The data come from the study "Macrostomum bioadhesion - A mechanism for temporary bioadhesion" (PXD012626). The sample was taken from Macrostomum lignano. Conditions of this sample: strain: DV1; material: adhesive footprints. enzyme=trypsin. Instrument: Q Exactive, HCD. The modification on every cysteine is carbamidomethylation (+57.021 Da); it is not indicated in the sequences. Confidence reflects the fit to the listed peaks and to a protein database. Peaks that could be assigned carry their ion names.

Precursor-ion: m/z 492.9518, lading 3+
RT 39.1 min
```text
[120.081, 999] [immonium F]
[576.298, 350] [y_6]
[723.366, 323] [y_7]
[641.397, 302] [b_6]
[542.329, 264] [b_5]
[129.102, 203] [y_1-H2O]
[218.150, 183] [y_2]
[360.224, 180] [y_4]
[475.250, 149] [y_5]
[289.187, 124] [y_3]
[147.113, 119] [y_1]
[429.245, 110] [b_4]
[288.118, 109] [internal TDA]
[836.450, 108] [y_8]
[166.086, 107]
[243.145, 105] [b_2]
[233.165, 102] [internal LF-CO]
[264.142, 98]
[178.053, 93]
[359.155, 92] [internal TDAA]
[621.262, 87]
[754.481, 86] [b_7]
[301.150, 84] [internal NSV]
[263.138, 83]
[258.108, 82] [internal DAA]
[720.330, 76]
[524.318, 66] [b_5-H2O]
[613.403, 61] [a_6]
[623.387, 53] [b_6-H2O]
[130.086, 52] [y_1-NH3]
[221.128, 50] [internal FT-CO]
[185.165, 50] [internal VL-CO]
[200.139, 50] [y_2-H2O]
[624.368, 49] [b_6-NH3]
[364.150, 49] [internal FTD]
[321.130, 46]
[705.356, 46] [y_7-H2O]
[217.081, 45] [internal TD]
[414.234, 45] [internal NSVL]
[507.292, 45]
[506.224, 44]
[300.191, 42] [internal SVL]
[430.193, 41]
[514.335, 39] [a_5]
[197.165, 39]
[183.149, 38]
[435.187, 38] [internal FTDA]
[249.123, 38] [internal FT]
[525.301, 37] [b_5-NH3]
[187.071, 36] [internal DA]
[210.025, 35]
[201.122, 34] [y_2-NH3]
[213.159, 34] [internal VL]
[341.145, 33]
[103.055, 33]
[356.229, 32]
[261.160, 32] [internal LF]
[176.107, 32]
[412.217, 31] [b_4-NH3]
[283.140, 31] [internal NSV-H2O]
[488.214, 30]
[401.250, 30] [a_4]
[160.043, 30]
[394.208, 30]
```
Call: KNSVLVLFTDAAAK - confident, 99%
Modifications: none
Formula: C67H113N17O20
Theoretical neutral mass: 1475.8348 Da
Bonds covered: 11 of 13
Neutral mass: 1475.834 Da
Order taken from the database: K1-N2, S3-V4